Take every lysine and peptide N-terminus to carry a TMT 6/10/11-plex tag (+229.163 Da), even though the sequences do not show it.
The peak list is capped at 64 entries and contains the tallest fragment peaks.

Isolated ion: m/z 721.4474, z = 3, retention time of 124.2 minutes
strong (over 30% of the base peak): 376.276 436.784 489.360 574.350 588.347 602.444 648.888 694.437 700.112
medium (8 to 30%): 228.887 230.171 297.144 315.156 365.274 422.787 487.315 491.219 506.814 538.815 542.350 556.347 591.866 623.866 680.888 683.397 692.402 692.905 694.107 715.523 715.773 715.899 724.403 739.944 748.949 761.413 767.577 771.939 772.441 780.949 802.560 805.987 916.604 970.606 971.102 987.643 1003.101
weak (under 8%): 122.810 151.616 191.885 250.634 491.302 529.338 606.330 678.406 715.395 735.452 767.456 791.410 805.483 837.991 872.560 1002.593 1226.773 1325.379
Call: KGIDM[+15.9949]GVANSILIK [almost certain, 99%]
Mass error: +4.2 ppm
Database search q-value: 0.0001
Taxon: Lacticaseibacillus rhamnosus
Residues whose order the peaks leave open: K1-D4, M5-G6
Marked peaks: p-CH4SO+++ = 700.112, y3+ = 602.444, b4++ = 436.784, y1+ = 376.276, y2+ = 489.360, b7++ = 588.347, b10++ = 724.403, y5+ = 802.560, b9++ = 680.888, b8++ = 623.866, y6+ = 916.604, y7+ = 987.643, b6++ = 538.815, p-NH3+++ = 715.773, cleaved tag = 230.171, y4+ = 715.523, y7-NH3+ = 970.606, b11++ = 780.949, b10-H2O++ 13C = 715.899, b11-H2O++ 13C = 772.441, b11-H2O++ = 771.939, b10-H2O++ = 715.395, b4+ = 872.560, y10-CH4SO+ = 1226.773

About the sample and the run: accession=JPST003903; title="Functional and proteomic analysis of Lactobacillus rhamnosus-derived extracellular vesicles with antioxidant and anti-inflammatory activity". Sample organism: Lacticaseibacillus rhamnosus. The study compares the proteomes of naturally secreted extracellular vesicles (EVs) and artificially generated cell-derived vesicles (CDVs) from a water kefir isolate of Lactobacillus rhamnosus. The vesicle types were also compared in antioxidant and anti-inflammatory cell assays. Six samples were TMT 6-plex labelled and pooled into one LC-MS/MS run. The sample: strain: BS-Pro-8 (KCTC 15876BP); material: bacterial vesicles (extracellular vesicles and cell-derived vesicles, pooled); method: TMT 6-plex, nano-LC C18, Orbitrap Exploris 480; tmt channels: extracellular vesicles and cell-derived vesicles. Digest: trypsin. Fragmentation by HCD.